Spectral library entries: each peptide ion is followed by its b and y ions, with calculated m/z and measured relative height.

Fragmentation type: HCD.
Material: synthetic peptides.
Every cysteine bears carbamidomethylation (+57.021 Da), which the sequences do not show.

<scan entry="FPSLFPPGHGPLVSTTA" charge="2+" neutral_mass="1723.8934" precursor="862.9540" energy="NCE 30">
<mz_values>191.103 245.128 332.160 445.245 519.264 592.313 624.332 673.866 745.409 980.499 1036.542 1133.595 1280.663 1346.726 1480.779</mz_values>
<intensity_values>12 16 20 37 7 29 14 10 10 8 17 100 15 9 10</intensity_values>
<assignment>"y2" "b2" "b3" "b4" "b10^2+" "b5" "b12^2+" "b13^2+" "y8" "b9" "y11" "y12" "y13" "b13" "y15"</assignment>
</scan>

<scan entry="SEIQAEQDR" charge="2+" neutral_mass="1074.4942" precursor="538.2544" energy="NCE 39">
<mz_values>175.119 217.082 290.146 330.166 418.204 547.247 618.284 746.343 859.427</mz_values>
<intensity_values>41 85 8 7 25 28 100 66 37</intensity_values>
<assignment>"y1" "b2" "y2" "b3" "y3" "y4" "y5" "y6" "y7"</assignment>
</scan>

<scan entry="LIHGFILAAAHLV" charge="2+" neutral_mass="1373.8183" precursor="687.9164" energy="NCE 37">
<mz_values>118.086 227.175 231.170 364.234 368.229 421.256 439.266 510.303 568.324 574.832 581.341 681.408 694.425 794.492 807.509 865.529 936.567 1007.604 1011.599 1148.657</mz_values>
<intensity_values>5 6 31 100 89 32 27 16 77 35 23 60 13 29 10 42 53 58 29 10</intensity_values>
<assignment>"y1" "b2" "y2" "b3" "y3" "b4" "y4" "y5" "b5" "y11^2+" "y6" "b6" "y7" "b7" "y8" "b8" "b9" "b10" "y10" "y11"</assignment>
</scan>

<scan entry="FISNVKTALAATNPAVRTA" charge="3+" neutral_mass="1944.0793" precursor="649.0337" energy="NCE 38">
<mz_values>261.160 307.685 348.192 462.235 517.309 523.306 561.303 609.348 614.362 689.398 728.405 750.414 790.446 829.453 861.483 900.490 971.527 974.567 1045.604 1084.611 1155.648</mz_values>
<intensity_values>17 19 5 4 12 1 8 1 100 2 29 1 2 18 7 10 8 4 3 3 3</intensity_values>
<assignment>"b2" "y6^2+" "b3" "b4" "y5" "b10^2+" "b5" "b12^2+" "y6" "b6" "y7" "b15^2+" "b7" "y8" "b8" "y9" "y10" "b9" "b10" "y11" "y12"</assignment>
</scan>

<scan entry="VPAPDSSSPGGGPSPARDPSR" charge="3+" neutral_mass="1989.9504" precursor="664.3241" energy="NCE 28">
<mz_values>175.119 197.128 268.166 359.204 625.815 669.331 712.847 756.363 813.877 816.884 862.403 897.922 946.448</mz_values>
<intensity_values>2 18 14 36 14 7 8 24 14 21 100 46 10</intensity_values>
<assignment>"y1" "b2" "b3" "y3" "y13^2+" "y14^2+" "y15^2+" "y16^2+" "y17^2+" "b18^2+" "y18^2+" "y19^2+" "y20^2+"</assignment>
</scan>

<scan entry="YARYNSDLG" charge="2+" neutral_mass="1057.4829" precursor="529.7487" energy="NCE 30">
<mz_values>189.123 235.108 334.661 378.177 391.209 435.691 492.233 554.272 668.315 755.347 824.390 870.374 895.427</mz_values>
<intensity_values>19 4 3 3 5 35 2 2 6 6 2 100 1</intensity_values>
<assignment>"y2" "b2" "b5^2+" "b6^2+" "b3" "b7^2+" "b8^2+" "b4" "b5" "b6" "y7" "b7" "y8"</assignment>
</scan>

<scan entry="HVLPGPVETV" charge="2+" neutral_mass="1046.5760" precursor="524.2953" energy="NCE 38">
<mz_values>110.071 118.086 219.134 237.135 301.176 350.219 504.293 601.346 698.372 700.414 829.457</mz_values>
<intensity_values>15 16 33 34 8 29 100 2 1 14 7</intensity_values>
<assignment>"Imm-H" "y1" "y2" "b2" "b6^2+" "b3" "b5" "b6" "y7" "b7" "b8"</assignment>
</scan>

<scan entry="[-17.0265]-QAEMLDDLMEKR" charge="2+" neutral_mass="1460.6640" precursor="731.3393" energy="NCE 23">
<mz_values>175.119 183.076 303.214 312.119 396.208 432.257 443.159 453.721 510.263 556.244 563.297 575.783 640.305 671.271 676.381 786.297 791.408 899.382 906.435 1019.519 1030.422 1150.559</mz_values>
<intensity_values>21 3 44 43 7 23 86 5 32 42 25 54 21 10 43 25 51 18 100 49 7 6</intensity_values>
<assignment>"y1" "b2" "y2" "b3" "y6^2+" "y3" "b4" "y7^2+" "y8^2+" "b5" "y4" "y9^2+" "y10^2+" "b6" "y5" "b7" "y6" "b8" "y7" "y8" "b9" "y9"</assignment>
</scan>

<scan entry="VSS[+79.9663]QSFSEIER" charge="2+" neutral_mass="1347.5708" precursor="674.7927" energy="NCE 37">
<mz_values>175.119 304.162 417.246 546.288 633.320 780.389 867.421 995.479 1162.478</mz_values>
<intensity_values>29 10 20 12 55 44 100 17 11</intensity_values>
<assignment>"y1" "y2" "y3" "y4" "y5" "y6" "y7" "y8" "y9"</assignment>
</scan>

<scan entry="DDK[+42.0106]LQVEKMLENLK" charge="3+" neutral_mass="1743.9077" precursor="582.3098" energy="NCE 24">
<mz_values>147.113 231.061 260.197 401.167 438.255 499.761 502.776 503.282 514.251 552.310 565.282 616.339 621.824 642.309 672.881 741.378 747.407 757.934 815.448 870.420 875.502 1004.544 1103.613 1129.556</mz_values>
<intensity_values>3 11 1 30 11 2 9 10 6 24 2 53 1 3 100 3 10 67 5 3 2 2 2 1</intensity_values>
<assignment>"y1" "b2" "y2" "b3" "y7^2+" "b8^2+" "y8^2+" "y4" "b4" "y9^2+" "b9^2+" "y10^2+" "b10^2+" "b5" "y11^2+" "b6" "y6" "y12^2+" "y13^2+" "b7" "y7" "y8" "y9" "b9"</assignment>
</scan>